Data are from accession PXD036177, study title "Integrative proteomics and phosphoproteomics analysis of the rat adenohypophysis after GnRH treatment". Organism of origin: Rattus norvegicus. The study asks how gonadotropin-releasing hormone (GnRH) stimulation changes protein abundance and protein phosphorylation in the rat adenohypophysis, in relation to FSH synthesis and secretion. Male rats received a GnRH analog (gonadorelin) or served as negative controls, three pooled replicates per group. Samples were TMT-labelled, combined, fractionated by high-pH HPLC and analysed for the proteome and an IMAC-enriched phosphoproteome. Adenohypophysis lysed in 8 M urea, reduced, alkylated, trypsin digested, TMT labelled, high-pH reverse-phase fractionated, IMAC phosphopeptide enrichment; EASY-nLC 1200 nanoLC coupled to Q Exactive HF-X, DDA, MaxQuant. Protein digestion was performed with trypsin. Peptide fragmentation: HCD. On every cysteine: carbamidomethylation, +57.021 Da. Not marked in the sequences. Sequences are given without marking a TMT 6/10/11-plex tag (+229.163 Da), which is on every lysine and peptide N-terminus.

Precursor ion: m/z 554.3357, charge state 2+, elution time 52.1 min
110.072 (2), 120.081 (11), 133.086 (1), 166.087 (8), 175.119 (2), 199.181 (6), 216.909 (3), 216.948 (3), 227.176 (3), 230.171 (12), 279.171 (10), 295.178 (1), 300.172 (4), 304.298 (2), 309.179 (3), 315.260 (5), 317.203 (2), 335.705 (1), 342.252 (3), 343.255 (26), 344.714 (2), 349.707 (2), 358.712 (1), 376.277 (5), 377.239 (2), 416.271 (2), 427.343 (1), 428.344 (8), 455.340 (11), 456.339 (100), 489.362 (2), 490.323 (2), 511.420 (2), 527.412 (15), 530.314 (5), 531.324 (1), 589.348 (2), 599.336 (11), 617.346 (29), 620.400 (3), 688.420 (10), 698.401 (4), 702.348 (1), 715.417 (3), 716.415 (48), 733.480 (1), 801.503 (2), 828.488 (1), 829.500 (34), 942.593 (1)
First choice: SVNSVLLF 0.99
Monoisotopic mass: 1106.6539 Da; Matched intensity: 45%; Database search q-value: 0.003; Species: Rattus norvegicus; Precursor neutral mass: 1106.657 Da
Annotated peaks: {"imm(F)": 120.08, "y1": 166.09, "cleaved tag": 230.17, "y2": 279.17, "b1": 317.20, "b2": 416.27, "b3": 530.31, "a4": 589.35, "b4-18": 599.34, "b4": 617.35, "a5": 688.42, "b5-18": 698.40, "b5": 716.42, "a6": 801.50, "b6": 829.50}